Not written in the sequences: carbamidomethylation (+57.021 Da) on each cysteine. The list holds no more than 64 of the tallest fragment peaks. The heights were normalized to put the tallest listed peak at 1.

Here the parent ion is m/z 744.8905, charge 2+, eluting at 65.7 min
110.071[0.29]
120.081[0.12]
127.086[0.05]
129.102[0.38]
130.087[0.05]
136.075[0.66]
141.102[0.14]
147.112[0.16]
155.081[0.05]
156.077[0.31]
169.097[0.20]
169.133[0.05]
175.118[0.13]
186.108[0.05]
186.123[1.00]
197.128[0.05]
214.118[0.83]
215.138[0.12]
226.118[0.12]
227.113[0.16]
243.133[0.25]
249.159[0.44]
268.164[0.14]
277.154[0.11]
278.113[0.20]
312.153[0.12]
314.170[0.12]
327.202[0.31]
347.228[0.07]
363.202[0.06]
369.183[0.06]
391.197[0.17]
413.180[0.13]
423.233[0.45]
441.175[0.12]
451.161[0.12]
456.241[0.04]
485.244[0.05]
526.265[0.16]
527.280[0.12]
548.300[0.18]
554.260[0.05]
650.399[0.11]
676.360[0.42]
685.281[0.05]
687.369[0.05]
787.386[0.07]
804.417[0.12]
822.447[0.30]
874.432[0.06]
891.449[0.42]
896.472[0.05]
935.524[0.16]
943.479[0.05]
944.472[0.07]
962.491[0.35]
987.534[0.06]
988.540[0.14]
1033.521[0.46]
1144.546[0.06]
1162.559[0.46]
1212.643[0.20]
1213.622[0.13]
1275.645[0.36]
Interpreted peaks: 186.12 (a2), 214.12 (b2), 1162.56 (y12), 1033.52 (y11), 891.45 (y9), 676.36 (y7), 129.10 (y1-H2O), 1275.65 (y13), 962.49 (y10), 327.20 (b3), 243.13 (int. IE), 548.30 (y5), 147.11 (y1), 215.14 (int. IE-CO), 314.17 (int. IEA), 804.42 (y8), 527.28 (b5), 787.39 (y8-NH3), 944.47 (y10-H2O), 347.23 (y3), 1144.55 (y12-H2O), 874.43 (y9-NH3), 130.09 (y1-NH3), 456.24 (b4)
Plausible peptides:
1. NVIEAASQGASNSIK [0.90]
Formula: C61H105N19O24
Explained intensity: 52%
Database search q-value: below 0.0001
Source protein: SLC28A (MEDL_43005, A0A8S3TF34)
Position in protein: 431-445
Taxon: Mytilus edulis

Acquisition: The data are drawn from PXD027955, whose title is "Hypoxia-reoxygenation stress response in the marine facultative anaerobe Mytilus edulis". Sampled organism(s): Mytilus edulis. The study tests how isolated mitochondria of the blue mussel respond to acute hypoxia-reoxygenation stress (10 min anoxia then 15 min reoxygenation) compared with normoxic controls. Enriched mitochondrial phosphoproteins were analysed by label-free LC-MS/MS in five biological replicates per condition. The sample: material: digestive gland mitochondria; extract: phosphoprotein enrichment; treatment: hypoxia-reoxygenation (10 min anoxia, 15 min reoxygenation). Cleaved with trypsin. Measured on Q Exactive.